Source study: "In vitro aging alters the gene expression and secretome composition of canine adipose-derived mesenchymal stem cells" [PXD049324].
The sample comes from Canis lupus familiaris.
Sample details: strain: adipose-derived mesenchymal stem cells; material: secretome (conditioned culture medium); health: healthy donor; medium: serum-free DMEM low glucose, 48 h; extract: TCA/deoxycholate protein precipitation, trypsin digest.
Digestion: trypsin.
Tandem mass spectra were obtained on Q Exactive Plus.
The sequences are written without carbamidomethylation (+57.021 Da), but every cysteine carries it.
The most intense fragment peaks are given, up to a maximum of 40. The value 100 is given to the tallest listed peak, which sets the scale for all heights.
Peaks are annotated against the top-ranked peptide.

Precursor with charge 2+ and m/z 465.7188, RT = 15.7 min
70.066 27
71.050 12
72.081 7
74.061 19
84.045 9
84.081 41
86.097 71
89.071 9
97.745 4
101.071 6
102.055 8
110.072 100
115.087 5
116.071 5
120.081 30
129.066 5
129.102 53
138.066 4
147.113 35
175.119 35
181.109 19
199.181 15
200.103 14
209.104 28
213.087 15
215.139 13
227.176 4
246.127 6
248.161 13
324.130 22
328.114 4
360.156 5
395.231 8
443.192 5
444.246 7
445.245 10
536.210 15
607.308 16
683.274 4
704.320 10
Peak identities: 147.11 [y1]; 248.16 [y2]; 395.23 [y3]; 607.31 [y5]; 209.10 [b2]; 324.13 [b3]; 536.21 [b5]; 683.27 [b6]; 129.10 [y1-H2O]; 704.32 [y6-H2O]; 181.11 [a2]; 213.09 [internal DP]; 328.11 [internal DPN[Deamidated]]; 360.16 [internal PN[Deamidated]F]; 70.07 [imm(P)]; 74.06 [imm(T)]; 84.08 [imm(K-NH3)]; 110.07 [imm(H)]; 120.08 [imm(F)]
Proposed peptide: HADPN[Deamidated]FTK (confidence 98%)
PTMs: deamidation on N5 | Intensity explained: 65% | Cleavages seen: 5 of 7 | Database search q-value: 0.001 | Observed mass: 929.423 Da | Stretches of unproven order: H1-A2, P4-N5